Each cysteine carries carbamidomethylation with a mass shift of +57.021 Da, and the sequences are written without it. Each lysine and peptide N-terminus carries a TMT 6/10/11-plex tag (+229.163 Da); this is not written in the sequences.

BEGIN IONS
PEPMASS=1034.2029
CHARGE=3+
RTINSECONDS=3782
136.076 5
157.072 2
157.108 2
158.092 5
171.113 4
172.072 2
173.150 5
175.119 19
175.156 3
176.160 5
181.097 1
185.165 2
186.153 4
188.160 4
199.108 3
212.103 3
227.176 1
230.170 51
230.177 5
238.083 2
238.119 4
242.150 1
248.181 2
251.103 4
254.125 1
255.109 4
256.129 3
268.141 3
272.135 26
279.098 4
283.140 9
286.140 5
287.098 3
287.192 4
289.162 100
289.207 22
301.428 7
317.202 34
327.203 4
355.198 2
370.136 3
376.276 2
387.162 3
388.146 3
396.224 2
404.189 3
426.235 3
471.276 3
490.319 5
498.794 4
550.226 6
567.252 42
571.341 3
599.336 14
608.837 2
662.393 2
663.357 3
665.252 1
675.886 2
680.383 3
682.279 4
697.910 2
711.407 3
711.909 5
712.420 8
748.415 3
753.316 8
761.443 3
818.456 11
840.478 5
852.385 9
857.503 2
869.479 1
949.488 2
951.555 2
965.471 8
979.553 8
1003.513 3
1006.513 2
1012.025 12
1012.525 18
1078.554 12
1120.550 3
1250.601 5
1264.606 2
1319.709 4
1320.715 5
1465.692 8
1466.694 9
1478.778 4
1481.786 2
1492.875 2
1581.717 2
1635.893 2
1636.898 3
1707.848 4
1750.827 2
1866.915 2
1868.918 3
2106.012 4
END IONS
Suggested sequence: SPGQLQRPTGVAVDTNGDIIVADYDNR (confidence 0.99)
Chemical formula: C129[13C]4H215N38[15N]O46 | Calculated monoisotopic mass: 3099.5788 Da | Cleavages seen: 19 of 26 | From protein: Tripartite motif-containing protein 3 (Trim3, Q9R1R2) | Location: 529-555 | Organism: Mus musculus | Stretches of unproven order: P2-G3, P8-V11, V13-D14, T15-N16, G17-D18
Marked peaks: {"y1": 175.119, "y2": 289.162, "y3": 404.189, "y4": 567.252, "y5": 682.279, "y6": 753.316, "y7": 852.385, "y8": 965.471, "y9": 1078.554, "y11": 1250.601, "y13": 1465.692, "y16": 1750.827, "b1": 317.202, "b3": 471.276, "b4": 599.336, "b5": 712.420, "b6": 840.478, "b7^2+": 498.794, "b11^2+": 675.886, "b12^2+": 711.407, "b14": 1635.893, "b14^2+": 818.456, "b18^2+": 1012.025, "y1-H2O": 157.108, "y1-NH3": 158.092, "y2-NH3": 272.135, "y3-NH3": 387.162, "y4-NH3": 550.226, "y5-NH3": 665.252, "b7-NH3": 979.553, "b18-NH3^2+": 1003.513, "a1": 289.207, "a4": 571.341, "internal VA": 171.113, "internal NG": 172.072, "internal PT-H2O": 181.097, "internal PT": 199.108, "internal II": 227.176, "internal PTG-H2O": 238.119, "internal QL": 242.150, "internal DY-CO": 251.103, "internal PTG": 256.129, "internal DY": 279.098, "internal PGQ": 283.140, "internal AVD": 286.140, "internal NGD": 287.098, "internal GVAV": 327.203, "internal PTGV": 355.198, "internal DTNG": 388.146, "internal PGQL": 396.224, "internal PTGVA": 426.235, "internal PGQLQR": 680.383, "Imm-Y": 136.076, "cleaved tag": 230.170, "b12^2+ 13C": 711.909, "b18^2+ 13C": 1012.525, "y13 13C": 1466.694, "b14 13C": 1636.898}

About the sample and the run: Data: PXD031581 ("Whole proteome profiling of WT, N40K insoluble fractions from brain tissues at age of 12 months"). Sampled organism(s): Mus musculus. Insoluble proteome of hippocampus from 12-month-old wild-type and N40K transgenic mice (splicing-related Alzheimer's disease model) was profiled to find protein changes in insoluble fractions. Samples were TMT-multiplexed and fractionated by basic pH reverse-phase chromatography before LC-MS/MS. Recorded for this sample: run type: fraction series; material: hippocampus; time: 12 months of age; extract: RIPA-insoluble fraction (8 M urea, 2% SDS); tmt mix: wild type and N40K transgenic; fraction: 33. Proteolysis: trypsin. Spectra were acquired by HCD fragmentation; the instrument was Q Exactive HF.